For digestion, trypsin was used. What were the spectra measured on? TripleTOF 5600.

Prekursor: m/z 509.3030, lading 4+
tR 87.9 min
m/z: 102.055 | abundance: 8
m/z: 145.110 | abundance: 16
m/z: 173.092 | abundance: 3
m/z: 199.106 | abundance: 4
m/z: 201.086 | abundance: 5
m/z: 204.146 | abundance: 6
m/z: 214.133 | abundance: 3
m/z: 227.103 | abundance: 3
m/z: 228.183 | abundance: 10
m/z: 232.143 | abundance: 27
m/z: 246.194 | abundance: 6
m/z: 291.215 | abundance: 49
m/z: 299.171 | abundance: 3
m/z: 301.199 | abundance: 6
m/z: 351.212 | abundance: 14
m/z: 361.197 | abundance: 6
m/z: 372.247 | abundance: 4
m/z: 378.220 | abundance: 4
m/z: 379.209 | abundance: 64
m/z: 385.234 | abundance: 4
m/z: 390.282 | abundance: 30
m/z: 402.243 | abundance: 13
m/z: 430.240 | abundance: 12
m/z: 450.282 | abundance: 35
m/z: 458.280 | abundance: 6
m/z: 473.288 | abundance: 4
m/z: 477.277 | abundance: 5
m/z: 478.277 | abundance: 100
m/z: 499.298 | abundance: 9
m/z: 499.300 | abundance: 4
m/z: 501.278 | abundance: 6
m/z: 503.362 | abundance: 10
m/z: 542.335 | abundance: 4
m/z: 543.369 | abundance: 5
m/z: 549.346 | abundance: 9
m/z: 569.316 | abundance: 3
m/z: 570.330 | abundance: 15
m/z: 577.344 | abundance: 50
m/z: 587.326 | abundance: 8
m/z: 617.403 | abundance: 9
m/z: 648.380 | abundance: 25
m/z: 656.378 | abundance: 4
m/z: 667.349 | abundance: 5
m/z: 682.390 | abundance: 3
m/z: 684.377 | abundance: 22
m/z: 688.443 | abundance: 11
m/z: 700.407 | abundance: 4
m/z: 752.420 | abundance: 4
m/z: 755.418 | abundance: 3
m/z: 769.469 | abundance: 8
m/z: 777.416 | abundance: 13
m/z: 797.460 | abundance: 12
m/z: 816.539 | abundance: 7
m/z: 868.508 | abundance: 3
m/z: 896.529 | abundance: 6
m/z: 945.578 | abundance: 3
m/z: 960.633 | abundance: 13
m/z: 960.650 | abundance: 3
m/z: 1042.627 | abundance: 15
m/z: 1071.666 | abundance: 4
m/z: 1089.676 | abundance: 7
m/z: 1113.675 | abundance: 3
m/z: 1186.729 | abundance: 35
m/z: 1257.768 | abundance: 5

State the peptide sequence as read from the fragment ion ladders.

Taking the precursor at m/z 509.3030 with its charge of 4+, we get a neutral mass of 2033.183 Da.

Starting from water plus a proton (19.018), the y series reads from the C-terminus:
y1 291.215: +272.197 = K(+144.10)
y2 390.282: +99.067 = V
y3 503.362: +113.080 = L/I
y4 617.403: +114.041 = N
y5 688.443: +71.040 = A
y6 960.650: +272.207 = K(+144.10)
y7 1089.676: +129.026 = E
y8 1186.729: +97.053 = P
y9 1257.768: +71.039 = A
From the last y ion up to MH+: 776.42 = an unassigned stretch

Series: b; read from: N-terminus; start: a proton (1.007):
b1 232.143: +231.136 = S with the terminal +144.10
b2 379.209: +147.066 = F
b3 478.277: +99.068 = V
b4 577.344: +99.067 = V
b5 648.380: +71.036 = A
b6 777.416: +129.036 = E

The matched peptide reads (+144.10)-SFVVAEAPEK(+144.10)ANLVK(+144.10) and has a calculated mass of 2033.189 Da. The mass differences alone cannot distinguish L from I.

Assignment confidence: 0.99
Fragment assignments:
102.06,immonium E
145.11,whole tag
173.09,AE-CO internal
199.11,PE-CO internal
201.09,AE internal
204.15,a1
227.10,PE internal
232.14,b1
291.22,y1
299.17,ANL internal
351.21,a2
361.20,b2-H2O
379.21,b2
390.28,y2
402.24,EK(+144.10) internal
450.28,a3
458.28,K(+144.10)AN internal
478.28,b3
499.30,PEK(+144.10) internal
503.36,y3
549.35,a4
570.33,APEK(+144.10) internal
577.34,b4
587.33,EK(+144.10)AN internal
617.40,y4
648.38,b5
684.38,PEK(+144.10)AN internal
688.44,y5
700.41,b11-H2O²⁺
777.42,b6
797.46,PEK(+144.10)ANL internal
960.65,y6
1071.67,y7-H2O
1089.68,y7
1186.73,y8
1257.77,y9